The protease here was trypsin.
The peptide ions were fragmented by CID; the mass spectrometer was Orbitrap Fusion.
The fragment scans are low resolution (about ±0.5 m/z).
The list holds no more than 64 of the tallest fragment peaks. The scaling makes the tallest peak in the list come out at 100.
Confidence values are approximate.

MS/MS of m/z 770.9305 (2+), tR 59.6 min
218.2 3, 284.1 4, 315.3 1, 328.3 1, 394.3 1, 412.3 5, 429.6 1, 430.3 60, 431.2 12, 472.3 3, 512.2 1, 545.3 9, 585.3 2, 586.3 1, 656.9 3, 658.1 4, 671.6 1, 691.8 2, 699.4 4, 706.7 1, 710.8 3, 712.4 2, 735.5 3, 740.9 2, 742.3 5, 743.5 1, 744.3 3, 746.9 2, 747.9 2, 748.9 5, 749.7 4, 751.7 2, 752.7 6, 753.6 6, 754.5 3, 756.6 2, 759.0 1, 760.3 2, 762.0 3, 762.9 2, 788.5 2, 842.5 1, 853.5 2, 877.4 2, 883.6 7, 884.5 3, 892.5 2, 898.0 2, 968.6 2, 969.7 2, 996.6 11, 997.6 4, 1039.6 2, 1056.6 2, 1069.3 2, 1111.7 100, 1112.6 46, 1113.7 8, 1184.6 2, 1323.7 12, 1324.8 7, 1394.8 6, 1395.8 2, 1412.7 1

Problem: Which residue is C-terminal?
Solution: Lysine (K).

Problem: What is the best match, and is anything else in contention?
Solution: SLRDINALLDPDAK
Reliability: 99%
Runners-up: -

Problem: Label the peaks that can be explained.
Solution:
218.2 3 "y2", 284.1 4 "?", 315.3 1 "?", 328.3 1 "?", 394.3 1 "?", 412.3 5 "y4-H2O", 429.6 1 "?", 430.3 60 "y4", 431.2 12 "y4 isotope", 472.3 3 "b4", 512.2 1 "?", 545.3 9 "y5", 585.3 2 "?", 586.3 1 "?", 656.9 3 "?", 658.1 4 "?", 671.6 1 "?", 691.8 2 "?", 699.4 4 "b6", 706.7 1 "?", 710.8 3 "?", 712.4 2 "?", 735.5 3 "?", 740.9 2 "?", 742.3 5 "?", 743.5 1 "?", 744.3 3 "?", 746.9 2 "?", 747.9 2 "?", 748.9 5 "?", 749.7 4 "?", 751.7 2 "?", 752.7 6 "?", 753.6 6 "?", 754.5 3 "?", 756.6 2 "?", 759.0 1 "?", 760.3 2 "?", 762.0 3 "parent-H2O^2+", 762.9 2 "?", 788.5 2 "?", 842.5 1 "?", 853.5 2 "?", 877.4 2 "?", 883.6 7 "b8", 884.5 3 "b8 isotope", 892.5 2 "?", 898.0 2 "?", 968.6 2 "?", 969.7 2 "?", 996.6 11 "b9", 997.6 4 "b9 isotope", 1039.6 2 "?", 1056.6 2 "?", 1069.3 2 "?", 1111.7 100 "b10", 1112.6 46 "b10 isotope", 1113.7 8 "?", 1184.6 2 "?", 1323.7 12 "b12", 1324.8 7 "b12 isotope", 1394.8 6 "b13", 1395.8 2 "b13 isotope", 1412.7 1 "?"